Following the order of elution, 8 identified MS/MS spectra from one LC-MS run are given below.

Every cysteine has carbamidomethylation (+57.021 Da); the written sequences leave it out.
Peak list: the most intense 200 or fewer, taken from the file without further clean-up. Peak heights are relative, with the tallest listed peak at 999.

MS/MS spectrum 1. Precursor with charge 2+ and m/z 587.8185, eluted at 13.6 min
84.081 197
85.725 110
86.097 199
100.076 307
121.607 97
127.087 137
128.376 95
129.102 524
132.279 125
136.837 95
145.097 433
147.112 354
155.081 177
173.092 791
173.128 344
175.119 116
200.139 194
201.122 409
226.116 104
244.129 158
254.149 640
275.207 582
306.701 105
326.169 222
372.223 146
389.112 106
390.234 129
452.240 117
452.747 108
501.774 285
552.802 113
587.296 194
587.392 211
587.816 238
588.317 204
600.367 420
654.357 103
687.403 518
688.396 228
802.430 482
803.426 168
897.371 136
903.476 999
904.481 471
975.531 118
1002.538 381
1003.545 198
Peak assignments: 147.112 (y1 +K); 275.207 (y2 +K); 390.234 (y3 +D); 600.367 (y5 +PL); 687.403 (y6 +S); 802.430 (y7 +D); 903.476 (y8 +T); 452.240 (y8^2); 1002.538 (y9 +V); 501.774 (y9^2); 173.092 (b2 +AT); 129.102 (y1-H2O); 372.223 (y3-H2O); 155.081 (b2-H2O); 254.149 (b3-H2O); 145.097 (a2); 587.816 (prec^2); 173.128 (internal TV-CO); 201.122 (internal TV); 244.129 (internal DK); 326.169 (internal PLD); 84.081 (immonium K-NH3); 86.097 (immonium L/I); 588.317 (prec^2 M+1); 803.426 (y7 M+1); 904.481 (y8 M+1); 1003.545 (y9 M+1)
Ranked matches:
#1 ATVTDSPLDKK: 0.99
Stretches of unproven order: A1-T2, P7-L8

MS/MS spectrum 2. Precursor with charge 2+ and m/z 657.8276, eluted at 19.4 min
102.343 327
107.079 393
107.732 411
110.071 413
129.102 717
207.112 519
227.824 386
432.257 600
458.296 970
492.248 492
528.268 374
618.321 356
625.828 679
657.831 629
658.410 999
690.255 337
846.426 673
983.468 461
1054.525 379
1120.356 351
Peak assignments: 432.257 (y4); 618.321 (y6 +AD); 846.426 (y8 +EV); 492.248 (y9^2 +H); 1054.525 (y10 +A); 625.828 (prec-CH4SO^2); 110.071 (immonium H)
Ranked matches:
#1 M[Oxidation]LAHEVADSGLR: 0.90
Stretches of unproven order: M1-L2, E5-V6, A7-D8, S9-R12

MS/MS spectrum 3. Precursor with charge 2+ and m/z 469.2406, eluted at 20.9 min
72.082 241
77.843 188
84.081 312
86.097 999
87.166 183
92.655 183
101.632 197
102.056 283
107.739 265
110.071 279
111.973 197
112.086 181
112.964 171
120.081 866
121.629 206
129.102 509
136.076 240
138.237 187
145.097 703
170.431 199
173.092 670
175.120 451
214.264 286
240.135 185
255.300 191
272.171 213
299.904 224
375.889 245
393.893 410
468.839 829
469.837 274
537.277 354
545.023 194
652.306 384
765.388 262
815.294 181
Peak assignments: 175.120 (y1 +R); 537.277 (y4 +YAQ); 652.306 (y5 +D); 765.388 (y6 +L); 173.092 (b2 +TA); 145.097 (a2); 86.097 (immonium L/I); 112.086 (immonium R-NH3); 136.076 (immonium Y)
Ranked matches:
#1 TALDYAQR: 0.98
Stretches of unproven order: T1-A2, Y5-Q7

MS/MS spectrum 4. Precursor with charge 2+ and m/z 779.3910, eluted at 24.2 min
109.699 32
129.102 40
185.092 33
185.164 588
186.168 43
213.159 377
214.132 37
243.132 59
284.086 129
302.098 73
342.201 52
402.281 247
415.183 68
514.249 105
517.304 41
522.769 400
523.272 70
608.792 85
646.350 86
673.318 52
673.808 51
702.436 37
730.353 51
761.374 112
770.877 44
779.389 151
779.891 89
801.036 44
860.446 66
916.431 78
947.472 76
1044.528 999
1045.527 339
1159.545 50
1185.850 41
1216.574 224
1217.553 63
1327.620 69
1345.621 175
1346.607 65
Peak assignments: 402.281 (y3 +VRK); 517.304 (y4 +D); 646.350 (y5 +E); 761.374 (y6 +D); 860.446 (y7 +V); 947.472 (y8 +S); 1044.528 (y9 +P); 522.769 (y9^2); 1159.545 (y10 +D); 1216.574 (y11 +G); 608.792 (y11^2); 1345.621 (y12 +E); 673.318 (y12^2); 213.159 (b2 +VL); 342.201 (b3 +E); 514.249 (b5 +GD); 129.102 (y1-H2O); 1327.620 (y12-H2O); 185.164 (a2); 770.877 (prec-NH3^2); 779.389 (prec^2); 185.092 (internal PS); 243.132 (internal LE); 284.086 (internal EGD-H2O); 302.098 (internal EGD); 415.183 (internal LEGD); 186.168 (a2 M+1); 523.272 (y9^2 M+1); 779.891 (prec^2 M+1); 1045.527 (y9 M+1)
Ranked matches:
#1 VLEGDPSVDEDVRK: 0.99
Stretches of unproven order: V1-L2, V12-K14

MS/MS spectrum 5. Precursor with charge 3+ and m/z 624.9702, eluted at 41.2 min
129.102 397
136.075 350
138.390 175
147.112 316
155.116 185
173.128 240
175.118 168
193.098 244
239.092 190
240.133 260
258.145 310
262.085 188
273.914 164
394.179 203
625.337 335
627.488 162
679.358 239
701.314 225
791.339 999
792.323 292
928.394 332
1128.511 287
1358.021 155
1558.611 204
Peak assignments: 147.112 (y1 +K); 394.179 (y3 +SC); 791.339 (y7); 928.394 (y8 +H); 1128.511 (y10 +SI); 701.314 (y12^2 +CL); 258.145 (b3 +IGS); 129.102 (y1-H2O); 240.133 (b3-H2O); 262.085 (internal TC)
Ranked matches:
#1 IGSLTCLSIHPNADSCK: 0.90
Stretches of unproven order: I1-S3, L4-T5, C6-L7, S8-I9, P11-D14, S15-C16

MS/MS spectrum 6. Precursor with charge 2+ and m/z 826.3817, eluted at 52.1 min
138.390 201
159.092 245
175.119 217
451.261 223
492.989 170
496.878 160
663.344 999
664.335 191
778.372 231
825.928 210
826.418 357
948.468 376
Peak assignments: 175.119 (y1 +R); 451.261 (y3 +YI); 663.344 (y5 +PD); 778.372 (y6 +D); 948.468 (y8 +GI)
Ranked matches:
#1 [Gln->pyro-Glu]-QKAYDDGIDPDYIR: 0.90
Stretches of unproven order: Q1-D6, G7-I8, P10-D11, Y12-I13

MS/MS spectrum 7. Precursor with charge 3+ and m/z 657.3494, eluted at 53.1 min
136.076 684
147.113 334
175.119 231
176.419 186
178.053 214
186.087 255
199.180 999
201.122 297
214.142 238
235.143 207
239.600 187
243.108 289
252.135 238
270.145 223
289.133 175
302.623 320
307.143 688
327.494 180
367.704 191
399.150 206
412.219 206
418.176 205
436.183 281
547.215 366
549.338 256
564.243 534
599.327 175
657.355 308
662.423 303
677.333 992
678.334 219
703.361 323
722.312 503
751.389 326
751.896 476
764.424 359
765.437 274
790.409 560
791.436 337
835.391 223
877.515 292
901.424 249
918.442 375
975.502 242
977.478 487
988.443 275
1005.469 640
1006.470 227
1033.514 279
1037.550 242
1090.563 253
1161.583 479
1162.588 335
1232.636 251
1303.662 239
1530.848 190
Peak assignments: 147.113 (y1 +K); 307.143 (y2 +C); 436.183 (y3 +E); 564.243 (y4 +Q); 677.333 (y5 +L); 790.409 (y6 +I); 975.502 (y8 +GQ); 289.133 (y2-H2O); 418.176 (y3-H2O); 547.215 (y4-NH3); 549.338 (b5-H2O); 662.423 (b6-H2O); 201.122 (a2); 243.108 (internal GGQ); 678.334 (y5 M+1)
Ranked matches:
#1 EVKPLIEEGGQILQECK: 0.90
Stretches of unproven order: E1-G9, G10-Q11

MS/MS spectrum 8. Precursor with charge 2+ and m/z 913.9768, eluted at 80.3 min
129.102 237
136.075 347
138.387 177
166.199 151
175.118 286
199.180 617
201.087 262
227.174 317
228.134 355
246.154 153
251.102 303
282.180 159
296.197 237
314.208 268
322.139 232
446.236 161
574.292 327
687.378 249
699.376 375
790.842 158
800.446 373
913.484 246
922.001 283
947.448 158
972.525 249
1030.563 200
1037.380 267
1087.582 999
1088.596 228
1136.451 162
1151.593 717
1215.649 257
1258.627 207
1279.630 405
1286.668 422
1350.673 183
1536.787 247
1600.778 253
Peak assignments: 175.118 (y1 +R); 246.154 (y2 +A); 446.236 (y4 +EA); 574.292 (y5 +Q); 687.378 (y6 +I); 800.446 (y7 +L); 1151.593 (y10 +GFM[Oxidation]); 1279.630 (y11 +Q); 1350.673 (y12 +A); 1600.778 (y14 +SY); 227.174 (b2 +II); 314.208 (b3 +S); 1030.563 (y9-CH4SO); 1087.582 (y10-CH4SO); 1215.649 (y11-CH4SO); 296.197 (b3-H2O); 199.180 (a2); 201.087 (internal EA); 251.102 (internal SY); 322.139 (internal SYA); 136.075 (immonium Y)
Ranked matches:
#1 IISYAQGFM[Oxidation]LIQEAAR: 0.99
Stretches of unproven order: G7-M9, E13-A14

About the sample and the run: Origin (species): Aspergillus brasiliensis CBS 101740. Sample conditions: strain: CBS 101740; material: conidia; treatment: untreated control; dose: 0 J/cm2. Digestion: trypsin. The instrument used was Q Exactive HF.